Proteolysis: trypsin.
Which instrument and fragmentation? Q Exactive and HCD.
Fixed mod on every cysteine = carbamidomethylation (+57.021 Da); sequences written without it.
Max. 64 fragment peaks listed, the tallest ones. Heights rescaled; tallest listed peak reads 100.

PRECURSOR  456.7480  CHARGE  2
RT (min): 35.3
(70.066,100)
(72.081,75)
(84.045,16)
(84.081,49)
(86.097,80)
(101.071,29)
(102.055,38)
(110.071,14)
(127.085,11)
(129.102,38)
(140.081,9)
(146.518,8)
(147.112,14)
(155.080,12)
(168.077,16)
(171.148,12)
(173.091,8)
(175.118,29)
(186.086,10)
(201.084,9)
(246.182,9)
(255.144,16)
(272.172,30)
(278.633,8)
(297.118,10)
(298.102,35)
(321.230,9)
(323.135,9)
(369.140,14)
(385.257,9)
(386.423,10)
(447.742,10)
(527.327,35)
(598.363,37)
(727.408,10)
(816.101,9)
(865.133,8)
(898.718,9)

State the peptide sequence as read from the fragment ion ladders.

Precursor record: m/z 456.7480 | charge 2+ | neutral mass 911.481 Da.

y series, read from the C-terminus, beginning at water plus a proton (19.018):
y1 175.118: +156.100 = R
y2 272.172: +97.054 = P
y3 385.257: +113.085 = L/I
y5 527.327: +142.070 = tentatively A + A
y6 598.363: +71.036 = A
y7 727.408: +129.045 = E
From the last y ion to the intact peptide (MH+): 185.08 = a gap, perhaps A + N, or G + Q

Reading, N- to C-terminus: <185.08>EA<142.070>LPR (unresolved stretches are given as masses). L is written for L/I.

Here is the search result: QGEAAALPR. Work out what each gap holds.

QG weighs 185.080, for the gap of 185.08.
AA weighs 142.074, for the gap of 142.070.
Its calculated mass is 911.482 Da, and the precursor gives 911.481.

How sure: firm
Ion assignments: 70.066 imm. P, 84.045 imm. E-H2O, 86.097 imm. L/I, 101.071 a(1), 102.055 imm. E, 168.077 b(2)-H2O, 173.091 internal EA-CO, 175.118 y(1), 186.086 b(2), 201.084 internal EA, 255.144 y(2)-NH3, 272.172 y(2), 297.118 b(3)-H2O, 298.102 b(3)-NH3, 369.140 b(4)-NH3, 385.257 y(3), 447.742 parent-H2O++, 527.327 y(5), 598.363 y(6), 727.408 y(7)